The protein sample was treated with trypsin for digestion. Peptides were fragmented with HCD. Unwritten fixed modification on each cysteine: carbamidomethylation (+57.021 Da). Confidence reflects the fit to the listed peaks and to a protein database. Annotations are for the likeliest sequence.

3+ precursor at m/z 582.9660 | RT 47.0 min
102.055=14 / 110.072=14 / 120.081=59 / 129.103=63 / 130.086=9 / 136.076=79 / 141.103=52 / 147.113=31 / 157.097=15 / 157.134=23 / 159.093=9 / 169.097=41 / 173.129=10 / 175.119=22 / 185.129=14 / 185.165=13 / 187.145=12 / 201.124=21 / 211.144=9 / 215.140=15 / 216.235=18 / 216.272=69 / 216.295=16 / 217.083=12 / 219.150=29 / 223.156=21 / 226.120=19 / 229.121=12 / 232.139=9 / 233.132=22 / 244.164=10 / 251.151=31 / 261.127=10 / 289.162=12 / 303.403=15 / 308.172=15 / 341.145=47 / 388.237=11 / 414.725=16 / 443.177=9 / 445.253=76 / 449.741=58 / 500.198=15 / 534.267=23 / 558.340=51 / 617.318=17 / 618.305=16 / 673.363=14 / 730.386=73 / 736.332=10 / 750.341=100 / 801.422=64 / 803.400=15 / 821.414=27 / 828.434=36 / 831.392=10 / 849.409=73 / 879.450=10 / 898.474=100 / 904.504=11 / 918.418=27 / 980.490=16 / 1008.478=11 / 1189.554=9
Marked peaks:
y1	175.119
y2	232.139
y3	289.162
y5	445.253
y6	558.340
y7	673.363
y8	730.386
y9	801.422
y10	898.474
y10++	449.741
b2	251.151
b3	308.172
b5	534.267
b7	750.341
b8	849.409
b12	1189.554
a2	223.156
a8	821.414
GV-CO internal	129.103
PA-CO internal	141.103
GV internal	157.097
PA internal	169.097
TD internal	217.083
PAG internal	226.120
PAGD internal	341.145
PETD internal	443.177
immonium E	102.055
immonium H	110.072
Call: HIGPETDVPAGDIGVGGR
Estimated probability: 99%
Modified residues: none
Elemental formula: C74H119N23O26
Calculated mass: 1745.8697 Da
Precursor error: +3.7 ppm
Cleavages seen: 13 of 17
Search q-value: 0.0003
Neutral mass: 1745.876 Da
Residues whose order the peaks leave open: H1-I2, P4-E5, T6-D7, G14-V15